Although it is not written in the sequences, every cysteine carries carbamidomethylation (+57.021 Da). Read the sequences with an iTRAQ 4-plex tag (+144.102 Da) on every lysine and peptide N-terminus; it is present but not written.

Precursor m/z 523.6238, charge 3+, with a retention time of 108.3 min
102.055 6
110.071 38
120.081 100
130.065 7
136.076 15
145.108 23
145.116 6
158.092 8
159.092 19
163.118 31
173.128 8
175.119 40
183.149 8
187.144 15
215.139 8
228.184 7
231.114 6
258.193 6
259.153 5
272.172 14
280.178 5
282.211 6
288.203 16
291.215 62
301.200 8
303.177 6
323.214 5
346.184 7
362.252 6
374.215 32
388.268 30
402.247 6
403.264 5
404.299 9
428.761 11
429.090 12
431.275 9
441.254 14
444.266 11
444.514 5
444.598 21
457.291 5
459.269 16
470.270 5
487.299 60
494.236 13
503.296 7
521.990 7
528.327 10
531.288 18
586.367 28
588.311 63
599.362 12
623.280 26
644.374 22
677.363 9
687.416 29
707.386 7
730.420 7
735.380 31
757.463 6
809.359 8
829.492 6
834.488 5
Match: NSLEFFTVLAQR
Assignment confidence: 99%
Modified residues: only the fixed ones
Error: +1.0 ppm
Explained intensity: 47%
Bond coverage: 11 of 11
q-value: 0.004
Source protein: Guanine nucleotide-binding protein-like 3 (GNL3, Q9BVP2)
Residues: 360-371
Precursor neutral mass: 1567.850 Da
Annotated peaks:
102.055 6 imm. E
110.071 38 unassigned
120.081 100 imm. F
130.065 7 unassigned
136.076 15 unassigned
145.108 23 tag ion
145.116 6 unassigned
158.092 8 y1-NH3
159.092 19 unassigned
163.118 31 unassigned
173.128 8 unassigned
175.119 40 y1
183.149 8 unassigned
187.144 15 unassigned
215.139 8 unassigned
228.184 7 unassigned
231.114 6 unassigned
258.193 6 unassigned
259.153 5 b1
272.172 14 unassigned
280.178 5 unassigned
282.211 6 unassigned
288.203 16 unassigned
291.215 62 unassigned
301.200 8 unassigned
303.177 6 y2
323.214 5 unassigned
346.184 7 b2
362.252 6 unassigned
374.215 32 y3
388.268 30 unassigned
402.247 6 unassigned
403.264 5 unassigned
404.299 9 unassigned
428.761 11 unassigned
429.090 12 unassigned
431.275 9 a3
441.254 14 b3-H2O
444.266 11 unassigned
444.514 5 unassigned
444.598 21 unassigned
457.291 5 unassigned
459.269 16 b3
470.270 5 y4-NH3
487.299 60 y4
494.236 13 unassigned
503.296 7 unassigned
521.990 7 unassigned
528.327 10 unassigned
531.288 18 unassigned
586.367 28 y5
588.311 63 b4
599.362 12 unassigned
623.280 26 unassigned
644.374 22 unassigned
677.363 9 unassigned
687.416 29 y6
707.386 7 a5
730.420 7 unassigned
735.380 31 b5
757.463 6 unassigned
809.359 8 unassigned
829.492 6 unassigned
834.488 5 y7

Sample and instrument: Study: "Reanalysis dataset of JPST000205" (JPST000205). Taxonomy: Homo sapiens. Quantitative proteomics comparing a metastatic clone of the colorectal cancer cell line HCT116 with its non-metastatic parent clone. Samples were iTRAQ 4-plex labelled (metastatic: 116/117. Experimental condition: strain: HCT116; material: cells; health: colorectal cancer; itraq mix: metastatic clone (116, 117) vs non-metastatic parent clone (114, 115). Protease used: trypsin. Which instrument? LTQ Orbitrap Velos.